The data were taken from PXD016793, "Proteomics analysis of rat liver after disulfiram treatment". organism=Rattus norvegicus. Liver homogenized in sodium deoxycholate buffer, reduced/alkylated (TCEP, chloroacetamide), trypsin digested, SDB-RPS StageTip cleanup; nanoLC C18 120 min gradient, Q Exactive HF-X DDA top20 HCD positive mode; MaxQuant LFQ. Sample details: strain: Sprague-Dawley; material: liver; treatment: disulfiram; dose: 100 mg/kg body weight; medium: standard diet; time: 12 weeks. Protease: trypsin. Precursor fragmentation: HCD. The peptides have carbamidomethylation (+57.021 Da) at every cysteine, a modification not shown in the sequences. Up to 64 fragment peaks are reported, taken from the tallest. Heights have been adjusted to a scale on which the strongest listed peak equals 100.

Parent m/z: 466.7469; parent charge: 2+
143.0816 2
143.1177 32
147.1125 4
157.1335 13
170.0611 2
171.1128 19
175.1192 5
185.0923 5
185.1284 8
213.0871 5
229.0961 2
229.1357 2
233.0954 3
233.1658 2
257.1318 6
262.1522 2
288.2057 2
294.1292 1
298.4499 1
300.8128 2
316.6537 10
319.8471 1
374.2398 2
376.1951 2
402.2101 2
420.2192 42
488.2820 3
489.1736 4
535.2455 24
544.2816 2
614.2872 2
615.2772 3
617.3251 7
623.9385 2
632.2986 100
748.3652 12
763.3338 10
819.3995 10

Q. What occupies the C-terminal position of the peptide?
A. K, lysine.

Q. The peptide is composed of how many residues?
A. Length: 8 residues.

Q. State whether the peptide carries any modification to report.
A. Negative.

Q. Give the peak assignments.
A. {"157.1335": "a2", "748.3652": "y6", "819.3995": "y7", "185.1284": "b2", "617.3251": "y5", "147.1125": "y1", "488.2820": "y4", "374.2398": "y3"}

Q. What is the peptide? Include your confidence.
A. LAMENNIK (0.99)

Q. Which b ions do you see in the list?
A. b2.

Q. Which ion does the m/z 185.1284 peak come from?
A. m/z 185.1284 is labelled b2, which refers to the first 2 residues (LA), charge 1+.

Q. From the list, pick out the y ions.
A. y1, y3, y4, y5, y6 and y7.

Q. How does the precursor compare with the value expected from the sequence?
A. The computed m/z is 466.7471; the error is therefore -0.5 ppm.